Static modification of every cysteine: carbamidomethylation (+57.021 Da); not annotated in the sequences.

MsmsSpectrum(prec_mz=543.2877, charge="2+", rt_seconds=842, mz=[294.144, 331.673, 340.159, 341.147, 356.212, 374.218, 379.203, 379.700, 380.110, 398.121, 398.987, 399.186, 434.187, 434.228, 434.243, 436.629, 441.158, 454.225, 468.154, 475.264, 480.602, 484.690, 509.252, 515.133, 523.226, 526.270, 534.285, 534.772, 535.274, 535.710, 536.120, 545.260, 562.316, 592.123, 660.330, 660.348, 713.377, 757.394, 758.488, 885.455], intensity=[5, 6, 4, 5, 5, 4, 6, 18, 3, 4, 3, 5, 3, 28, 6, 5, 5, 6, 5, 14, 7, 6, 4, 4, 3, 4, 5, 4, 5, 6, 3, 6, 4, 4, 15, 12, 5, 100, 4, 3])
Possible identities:
* LSQPGQTAQR, 0.99
Theoretical neutral mass: 1084.5625 Da
Precursor error: -1.5 ppm
Share of listed intensity explained: 51%
Cleavages seen: 5 of 9
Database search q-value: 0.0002
Source protein: Polyferredoxin protein fixG (fixG, A0A0H3C861)
Location: 431-440
Organism: Caulobacter vibrioides
Assignments:
- y3, 374.22
- y7^2, 379.20
- y8-H2O^2, 434.23
- y4, 475.26
- p-H2O^2, 534.29
- p-NH3^2, 534.77
- y6, 660.35
- y7, 757.39
- y8, 885.46

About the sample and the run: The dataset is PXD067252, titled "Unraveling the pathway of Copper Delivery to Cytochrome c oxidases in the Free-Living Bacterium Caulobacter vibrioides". Organism of origin: Caulobacter vibrioides NA1000. Peptides were generated by digestion with trypsin. Instrument: timsTOF Pro.